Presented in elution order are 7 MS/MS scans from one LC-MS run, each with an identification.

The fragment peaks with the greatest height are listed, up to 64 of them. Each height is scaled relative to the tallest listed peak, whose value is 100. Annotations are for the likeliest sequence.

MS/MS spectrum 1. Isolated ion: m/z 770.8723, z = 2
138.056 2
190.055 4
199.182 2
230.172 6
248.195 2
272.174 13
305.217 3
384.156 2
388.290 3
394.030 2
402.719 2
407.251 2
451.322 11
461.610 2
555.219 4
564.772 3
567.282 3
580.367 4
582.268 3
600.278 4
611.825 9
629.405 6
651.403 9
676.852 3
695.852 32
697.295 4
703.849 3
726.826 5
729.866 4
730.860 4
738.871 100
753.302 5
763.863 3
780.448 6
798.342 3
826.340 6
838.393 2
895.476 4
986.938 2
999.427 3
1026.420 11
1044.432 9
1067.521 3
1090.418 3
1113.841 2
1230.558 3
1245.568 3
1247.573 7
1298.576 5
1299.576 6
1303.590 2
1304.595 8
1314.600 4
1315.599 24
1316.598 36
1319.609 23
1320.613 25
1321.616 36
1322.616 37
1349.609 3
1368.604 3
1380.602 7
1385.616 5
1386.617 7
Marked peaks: 451.322 y1 | 580.367 y2 | 651.403 y3 | 780.448 y4 | 895.476 y5 | 611.825 y8++ | 190.055 b1 | 1090.418 b9 | 582.268 b5-CH4SO | 697.295 b6-CH4SO | 826.340 b7-CH4SO | 1026.420 b9-CH4SO | 738.871 parent-CH4SO++ | 305.217 intact tag
Top candidate: [Acetyl]-M[Oxidation]EGNRDEAEK[TMTpro] 0.90
Intensity explained: 31%
Backbone bonds with an ion: 7 of 9
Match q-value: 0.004
Precursor neutral mass: 1539.730 Da
Order taken from the database: G3-R5

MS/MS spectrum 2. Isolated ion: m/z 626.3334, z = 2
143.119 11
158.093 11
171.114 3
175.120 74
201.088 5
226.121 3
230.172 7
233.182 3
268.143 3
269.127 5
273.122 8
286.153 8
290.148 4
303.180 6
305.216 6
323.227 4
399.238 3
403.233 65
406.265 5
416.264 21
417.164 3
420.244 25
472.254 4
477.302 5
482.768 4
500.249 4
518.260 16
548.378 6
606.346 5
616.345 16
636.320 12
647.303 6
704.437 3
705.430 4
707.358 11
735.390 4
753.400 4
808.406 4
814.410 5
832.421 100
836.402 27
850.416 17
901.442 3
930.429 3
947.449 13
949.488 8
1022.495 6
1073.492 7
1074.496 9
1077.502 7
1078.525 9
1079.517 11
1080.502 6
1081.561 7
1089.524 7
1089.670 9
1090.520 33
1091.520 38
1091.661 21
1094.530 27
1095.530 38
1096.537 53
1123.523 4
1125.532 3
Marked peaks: 175.120 y1 | 303.180 y2 | 416.264 y3 | 616.345 y5 | 832.421 y7 | 420.244 b1 | 636.320 b3 | 707.358 b4 | 836.402 b5 | 949.488 b6 | 158.093 y1-NH3 | 286.153 y2-NH3 | 399.238 y3-NH3 | 814.410 y7-H2O | 808.406 a5 | 417.164 SEAE internal | 305.216 intact tag
Top candidate: [TMTpro]-DSEAELQR 0.99
Intensity explained: 39%
Backbone bonds with an ion: 6 of 7
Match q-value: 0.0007
Precursor neutral mass: 1250.652 Da
Order taken from the database: S2-E3

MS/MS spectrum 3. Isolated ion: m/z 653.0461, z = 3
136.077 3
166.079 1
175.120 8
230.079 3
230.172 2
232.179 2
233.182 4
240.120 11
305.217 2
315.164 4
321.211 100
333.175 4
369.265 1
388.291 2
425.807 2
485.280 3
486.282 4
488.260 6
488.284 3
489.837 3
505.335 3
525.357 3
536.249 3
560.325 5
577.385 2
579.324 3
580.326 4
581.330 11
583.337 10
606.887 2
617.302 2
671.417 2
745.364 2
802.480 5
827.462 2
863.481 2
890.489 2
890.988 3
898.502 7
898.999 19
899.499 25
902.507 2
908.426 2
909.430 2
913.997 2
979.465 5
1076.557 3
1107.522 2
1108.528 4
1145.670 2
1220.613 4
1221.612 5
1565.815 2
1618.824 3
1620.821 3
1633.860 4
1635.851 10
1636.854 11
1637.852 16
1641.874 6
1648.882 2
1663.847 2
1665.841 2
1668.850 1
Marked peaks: 175.120 y1 | 488.260 y4 | 617.302 y5 | 745.364 y6 | 908.426 y7 | 979.465 y8 | 1107.522 y9 | 1220.613 y10 | 369.265 b1++ | 425.807 b2++ | 489.837 b3++ | 525.357 b4++ | 606.887 b5++ | 136.077 imm(Y) | 305.217 intact tag | 1221.612 y10 isotope
Top candidate: [TMTpro]-K[TMTpro]LQAYQEGQQR 0.90
Intensity explained: 14%
Backbone bonds with an ion: 8 of 10
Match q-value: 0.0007
Precursor neutral mass: 1956.116 Da
Order taken from the database: G8-Q10

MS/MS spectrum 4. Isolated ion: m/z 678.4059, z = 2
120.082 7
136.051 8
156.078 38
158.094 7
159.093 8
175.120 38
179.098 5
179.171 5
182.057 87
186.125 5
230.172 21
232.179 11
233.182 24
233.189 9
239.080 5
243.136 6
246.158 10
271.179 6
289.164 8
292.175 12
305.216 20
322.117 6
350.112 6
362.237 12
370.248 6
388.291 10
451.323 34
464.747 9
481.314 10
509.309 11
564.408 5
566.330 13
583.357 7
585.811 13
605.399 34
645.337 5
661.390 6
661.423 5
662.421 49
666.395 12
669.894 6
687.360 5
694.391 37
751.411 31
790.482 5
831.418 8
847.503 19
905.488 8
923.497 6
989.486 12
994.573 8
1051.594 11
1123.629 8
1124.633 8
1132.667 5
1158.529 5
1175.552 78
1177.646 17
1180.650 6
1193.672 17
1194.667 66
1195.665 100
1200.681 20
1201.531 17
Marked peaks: 451.323 y1 | 605.399 y3 | 662.421 y4 | 790.482 y5 | 847.503 y6 | 994.573 y7 | 362.237 b1 | 509.309 b2 | 566.330 b3 | 694.391 b4 | 751.411 b5 | 905.488 b7 | 481.314 a2 | 666.395 a4 | 669.894 parent-NH3++ | 120.082 imm(F) | 305.216 intact tag
Top candidate: [TMTpro]-GFGQGPGK[TMTpro] 0.99
Intensity explained: 29%
Backbone bonds with an ion: 6 of 7
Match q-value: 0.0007
Precursor neutral mass: 1354.797 Da
Order taken from the database: P6-G7

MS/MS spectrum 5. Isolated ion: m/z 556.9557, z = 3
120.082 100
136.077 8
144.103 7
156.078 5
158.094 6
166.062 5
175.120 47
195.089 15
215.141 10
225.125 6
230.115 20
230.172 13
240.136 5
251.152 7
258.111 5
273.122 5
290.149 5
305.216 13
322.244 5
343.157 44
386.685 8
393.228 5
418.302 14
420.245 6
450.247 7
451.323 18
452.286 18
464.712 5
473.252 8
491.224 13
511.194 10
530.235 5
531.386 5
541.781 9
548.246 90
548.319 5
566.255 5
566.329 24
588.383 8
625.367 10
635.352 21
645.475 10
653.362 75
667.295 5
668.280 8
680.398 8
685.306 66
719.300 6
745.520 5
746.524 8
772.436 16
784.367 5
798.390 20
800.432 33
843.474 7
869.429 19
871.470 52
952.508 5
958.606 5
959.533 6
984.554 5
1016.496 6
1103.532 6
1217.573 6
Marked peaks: 175.120 y1 | 290.149 y2 | 491.224 y4 | 548.246 y5 | 685.306 y6 | 343.157 y6++ | 798.390 y7 | 869.429 y8 | 1016.496 y9 | 1103.532 y10 | 1217.573 y11 | 452.286 b1 | 566.329 b2 | 653.362 b3 | 800.432 b4 | 871.470 b5 | 984.554 b6 | 158.094 y1-NH3 | 273.122 y2-NH3 | 530.235 y5-H2O | 667.295 y6-H2O | 668.280 y6-NH3 | 548.319 b2-H2O | 635.352 b3-H2O | 625.367 a3 | 772.436 a4 | 843.474 a5 | 195.089 HG internal | 251.152 IH internal | 120.082 imm(F) | 305.216 intact tag
Top candidate: [TMTpro]-FNSFAIHGSNDR 0.99
Intensity explained: 75%
Backbone bonds with an ion: 10 of 11
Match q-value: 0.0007
Precursor neutral mass: 1667.845 Da
Order taken from the database: S9-N10

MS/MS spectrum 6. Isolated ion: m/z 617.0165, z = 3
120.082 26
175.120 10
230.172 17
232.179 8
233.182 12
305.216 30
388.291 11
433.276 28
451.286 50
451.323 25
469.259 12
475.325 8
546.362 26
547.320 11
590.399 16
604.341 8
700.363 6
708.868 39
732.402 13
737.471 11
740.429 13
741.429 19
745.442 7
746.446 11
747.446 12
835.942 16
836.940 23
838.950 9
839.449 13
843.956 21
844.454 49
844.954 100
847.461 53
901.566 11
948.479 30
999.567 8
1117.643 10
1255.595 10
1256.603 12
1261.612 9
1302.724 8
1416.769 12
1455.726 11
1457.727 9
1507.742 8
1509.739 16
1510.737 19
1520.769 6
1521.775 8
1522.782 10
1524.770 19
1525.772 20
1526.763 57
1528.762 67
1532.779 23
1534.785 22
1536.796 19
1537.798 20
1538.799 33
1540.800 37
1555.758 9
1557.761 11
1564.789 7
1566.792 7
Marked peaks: 451.323 y1 | 901.566 y4 | 451.286 y4++ | 1117.643 y6 | 1302.724 y8 | 1416.769 y9 | 433.276 b1 | 547.320 b2 | 604.341 b3 | 732.402 b4 | 948.479 b6 | 590.399 y2-NH3 | 737.471 y3-NH3 | 999.567 y5-NH3 | 120.082 imm(F) | 305.216 intact tag
Top candidate: [TMTpro]-QNGQTDFFRK[TMTpro] 0.99
Intensity explained: 24%
Backbone bonds with an ion: 6 of 9
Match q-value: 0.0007
Precursor neutral mass: 1848.028 Da
Order taken from the database: T5-D6, F7-R9

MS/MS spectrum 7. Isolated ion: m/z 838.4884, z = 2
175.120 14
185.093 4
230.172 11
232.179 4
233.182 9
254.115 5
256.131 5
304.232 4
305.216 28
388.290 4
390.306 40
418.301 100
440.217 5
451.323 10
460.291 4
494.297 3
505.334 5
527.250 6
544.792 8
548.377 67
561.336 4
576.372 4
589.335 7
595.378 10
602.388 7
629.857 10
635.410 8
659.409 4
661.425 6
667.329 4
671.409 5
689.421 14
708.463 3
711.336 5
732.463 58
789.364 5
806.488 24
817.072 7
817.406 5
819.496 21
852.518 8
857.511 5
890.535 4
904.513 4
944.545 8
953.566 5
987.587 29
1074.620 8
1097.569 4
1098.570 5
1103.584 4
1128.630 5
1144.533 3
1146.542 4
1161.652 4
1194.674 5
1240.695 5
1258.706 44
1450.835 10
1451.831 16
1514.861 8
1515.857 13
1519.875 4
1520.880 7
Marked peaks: 451.323 y1 | 595.378 y3 | 708.463 y4 | 852.518 y6 | 953.566 y7 | 418.301 b1 | 505.334 b2 | 576.372 b3 | 1194.674 y10-CH4SO | 659.409 b4-CH4SO | 904.513 b7-CH4SO | 390.306 a1 | 548.377 a3 | 806.488 parent-CH4SO++ | 305.216 intact tag
Top candidate: [TMTpro]-LSAM[Oxidation]TGSIGSK[TMTpro] 0.99
Intensity explained: 42%
Backbone bonds with an ion: 8 of 10
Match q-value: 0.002
Precursor neutral mass: 1674.962 Da
Order taken from the database: G6-S7, G9-S10
Likely co-fragmented peptide: [TMTpro]-LPSSPASPSPK[TMTpro] (2+, m/z 838.51): 602.388 b3 | 635.410 y3 | 689.421 b4 | 732.463 y4 | 819.496 y5 | 857.511 b6 | 890.535 y6 | 944.545 b7 | 987.587 y7 | 1074.620 y8 | 1128.630 b9 | 1161.652 y9 | 1258.706 y10

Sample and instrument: The material is from Mus musculus. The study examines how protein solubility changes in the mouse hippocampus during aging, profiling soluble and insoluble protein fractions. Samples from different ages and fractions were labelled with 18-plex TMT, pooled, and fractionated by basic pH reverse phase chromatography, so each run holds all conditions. Sample details: run type: fraction series; material: hippocampus; fraction: 8. Protease used: trypsin. The measurements used Orbitrap Exploris 480 as the mass spectrometer and HCD for fragmentation.